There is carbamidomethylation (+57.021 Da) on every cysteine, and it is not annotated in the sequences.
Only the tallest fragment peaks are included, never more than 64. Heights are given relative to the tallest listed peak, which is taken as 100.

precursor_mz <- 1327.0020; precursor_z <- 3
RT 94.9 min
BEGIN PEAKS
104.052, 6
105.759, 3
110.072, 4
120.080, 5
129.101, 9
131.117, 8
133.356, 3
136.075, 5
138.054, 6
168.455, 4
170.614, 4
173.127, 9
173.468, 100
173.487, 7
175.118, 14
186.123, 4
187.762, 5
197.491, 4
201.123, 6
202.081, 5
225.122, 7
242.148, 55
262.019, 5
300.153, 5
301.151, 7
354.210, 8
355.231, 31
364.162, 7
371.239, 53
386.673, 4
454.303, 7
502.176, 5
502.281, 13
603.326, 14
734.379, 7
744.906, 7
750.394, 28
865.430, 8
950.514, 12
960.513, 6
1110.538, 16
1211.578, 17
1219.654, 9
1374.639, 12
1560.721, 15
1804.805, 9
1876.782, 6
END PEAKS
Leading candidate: IQLVTSTPHELSISISNVALADEGEYTCSIFTMPVR - 90%
Mods: only the fixed ones
Formula: C174H280N44O58S2
Theoretical neutral mass: 3977.9755 Da
Source protein: Cell adhesion molecule 3 (CADM3, Q8N126)
Residues: 83-118
Species: Homo sapiens
Measured neutral mass: 3977.984 Da
Fragment annotation:
BEGIN PEAKS
104.052, 6 (immonium M)
105.759, 3 (none)
110.072, 4 (immonium H)
120.080, 5 (immonium F)
129.101, 9 (none)
131.117, 8 (none)
133.356, 3 (none)
136.075, 5 (immonium Y)
138.054, 6 (none)
168.455, 4 (none)
170.614, 4 (none)
173.127, 9 (int(VT-CO))
173.468, 100 (none)
173.487, 7 (none)
175.118, 14 (y_1)
186.123, 4 (y_3++)
187.762, 5 (none)
197.491, 4 (none)
201.123, 6 (int(VT))
202.081, 5 (int(SN))
225.122, 7 (b_2-NH3)
242.148, 55 (b_2)
262.019, 5 (none)
300.153, 5 (int(LAD))
301.151, 7 (int(SNV))
354.210, 8 (y_3-NH3)
355.231, 31 (b_3)
364.162, 7 (int(PHE))
371.239, 53 (y_3)
386.673, 4 (none)
454.303, 7 (b_4)
502.176, 5 (none)
502.281, 13 (y_4)
603.326, 14 (y_5)
734.379, 7 (none)
744.906, 7 (b_14-H2O++)
750.394, 28 (y_6)
865.430, 8 (none)
950.514, 12 (y_8)
960.513, 6 (b_18++)
1110.538, 16 (y_9)
1211.578, 17 (y_10)
1219.654, 9 (b_11)
1374.639, 12 (y_11)
1560.721, 15 (y_13)
1804.805, 9 (y_15)
1876.782, 6 (none)
END PEAKS

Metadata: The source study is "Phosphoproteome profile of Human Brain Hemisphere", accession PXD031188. Origin (species): Homo sapiens. The sample: material: brain, cerebellar vermis; hemisphere: left; extract: TiO2 phosphopeptide enrichment. Protease used: trypsin. Tandem mass spectra were obtained on Orbitrap Fusion by means of HCD fragmentation.